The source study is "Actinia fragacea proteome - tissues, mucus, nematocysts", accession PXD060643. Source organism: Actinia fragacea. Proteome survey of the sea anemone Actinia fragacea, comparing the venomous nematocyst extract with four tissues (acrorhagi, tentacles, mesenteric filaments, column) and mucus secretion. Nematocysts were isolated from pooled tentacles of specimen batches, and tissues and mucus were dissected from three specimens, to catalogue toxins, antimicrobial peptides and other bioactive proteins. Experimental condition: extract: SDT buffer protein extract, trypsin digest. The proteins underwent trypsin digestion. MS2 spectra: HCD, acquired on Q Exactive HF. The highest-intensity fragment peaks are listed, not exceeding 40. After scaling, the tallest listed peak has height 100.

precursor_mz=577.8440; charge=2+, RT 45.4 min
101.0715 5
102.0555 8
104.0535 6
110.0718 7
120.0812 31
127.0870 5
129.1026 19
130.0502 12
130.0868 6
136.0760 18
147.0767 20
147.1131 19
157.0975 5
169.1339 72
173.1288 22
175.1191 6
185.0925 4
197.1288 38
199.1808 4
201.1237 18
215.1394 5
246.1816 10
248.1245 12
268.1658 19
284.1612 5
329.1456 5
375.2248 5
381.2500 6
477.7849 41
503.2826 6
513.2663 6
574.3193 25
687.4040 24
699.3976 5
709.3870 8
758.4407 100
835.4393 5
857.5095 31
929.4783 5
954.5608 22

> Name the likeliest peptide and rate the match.
LSPVALAQEVK
Confidence: 99%

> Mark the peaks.
758.4407: y7
169.1339: int(PV-CO)
477.7849: y9(2+)
197.1288: int(PV)
857.5095: y8
574.3193: y5
687.4040: y6
954.5608: y9
173.1288: a2
268.1658: int(PVA)
129.1026: y1-H2O
147.1131: y1
201.1237: b2
246.1816: y2
102.0555: E immonium
130.0868: y1-NH3
381.2500: int(PVAL)
503.2826: y4
329.1456: int(AQE)
157.0975: int(SP-CO)
375.2248: y3
101.0715: Q immonium
284.1612: int(SPV)
185.0925: int(SP)

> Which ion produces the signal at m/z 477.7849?
m/z 477.7849 corresponds to y9(2+), i.e. the last 9 residues (PVALAQEVK), charge 2+.

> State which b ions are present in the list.
b2.